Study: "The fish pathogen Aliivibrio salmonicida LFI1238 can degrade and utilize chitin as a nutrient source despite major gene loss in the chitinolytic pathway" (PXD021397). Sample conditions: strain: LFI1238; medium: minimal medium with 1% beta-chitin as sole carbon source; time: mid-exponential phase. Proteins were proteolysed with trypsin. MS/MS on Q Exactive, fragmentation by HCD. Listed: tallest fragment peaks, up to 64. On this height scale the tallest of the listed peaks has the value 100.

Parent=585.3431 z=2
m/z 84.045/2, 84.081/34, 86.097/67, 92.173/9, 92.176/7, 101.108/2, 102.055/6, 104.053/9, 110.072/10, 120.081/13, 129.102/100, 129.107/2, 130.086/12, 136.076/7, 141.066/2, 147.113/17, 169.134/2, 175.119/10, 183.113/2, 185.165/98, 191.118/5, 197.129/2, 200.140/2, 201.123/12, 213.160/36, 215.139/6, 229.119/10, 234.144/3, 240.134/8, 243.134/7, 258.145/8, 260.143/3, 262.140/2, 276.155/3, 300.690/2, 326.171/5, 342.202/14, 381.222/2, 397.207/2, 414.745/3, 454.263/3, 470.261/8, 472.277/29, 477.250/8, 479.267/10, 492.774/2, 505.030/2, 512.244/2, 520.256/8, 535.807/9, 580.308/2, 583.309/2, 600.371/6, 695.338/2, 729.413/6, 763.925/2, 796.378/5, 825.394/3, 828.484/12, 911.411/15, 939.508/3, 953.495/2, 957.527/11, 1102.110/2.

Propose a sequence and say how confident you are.
VIEVEKPVEK
Reliability: 99%

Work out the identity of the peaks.
* 84.045 = imm. E-H2O
* 84.081 = imm. K-NH3
* 86.097 = imm. L/I
* 101.108 = imm. K
* 102.055 = imm. E
* 129.102 = y1-H2O
* 130.086 = y1-NH3
* 147.113 = y1
* 169.134 = int PV-CO
* 185.165 = a2
* 197.129 = int PV
* 201.123 = int EV-CO
* 213.160 = b2
* 215.139 = int IE-CO
* 229.119 = int EV
* 243.134 = int IE
* 258.145 = y2-H2O
* 276.155 = y2
* 300.690 = y5++
* 326.171 = int PVE
* 342.202 = b3
* 414.745 = y7++
* 454.263 = y4-H2O
* 470.261 = y8-H2O++
* 472.277 = y4
* 479.267 = y8++
* 535.807 = y9++
* 600.371 = y5
* 729.413 = y6
* 828.484 = y7
* 939.508 = y8-H2O
* 957.527 = y8
Likely co-fragmented peptide: MKDTDYIER (2+), giving y1 175.119, b2 260.143, y4 580.308, y5 695.338, y6 796.378, y7 911.411